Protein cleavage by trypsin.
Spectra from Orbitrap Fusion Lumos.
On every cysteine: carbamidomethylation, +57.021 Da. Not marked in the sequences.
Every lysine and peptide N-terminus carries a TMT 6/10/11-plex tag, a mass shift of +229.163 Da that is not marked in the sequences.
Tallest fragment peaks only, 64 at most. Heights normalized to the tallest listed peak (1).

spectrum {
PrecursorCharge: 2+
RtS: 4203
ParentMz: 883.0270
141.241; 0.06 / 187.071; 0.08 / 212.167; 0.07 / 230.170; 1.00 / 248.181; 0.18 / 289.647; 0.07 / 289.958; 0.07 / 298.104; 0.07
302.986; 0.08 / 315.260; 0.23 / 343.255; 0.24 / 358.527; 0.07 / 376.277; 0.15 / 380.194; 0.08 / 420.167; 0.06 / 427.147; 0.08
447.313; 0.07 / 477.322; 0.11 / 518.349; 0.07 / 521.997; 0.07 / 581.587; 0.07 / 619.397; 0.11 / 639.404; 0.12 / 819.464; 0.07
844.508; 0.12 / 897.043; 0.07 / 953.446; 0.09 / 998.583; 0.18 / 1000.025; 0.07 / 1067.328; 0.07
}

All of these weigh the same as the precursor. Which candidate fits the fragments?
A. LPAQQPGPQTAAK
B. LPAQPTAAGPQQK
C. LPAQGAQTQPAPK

A: LPAQQPGPQTAAK. In terms of matched b and y ions, the counts are 8 for A, 3 for B and 4 for C.

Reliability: high
Peak identities: tag ion = 230.170; a1 = 315.260; b1 = 343.255; y1 = 376.277; internal QPGP = 380.194; y2 = 447.313; y3 = 518.349; y4 = 619.397; b4 = 639.404; y6 = 844.508; y8 = 998.583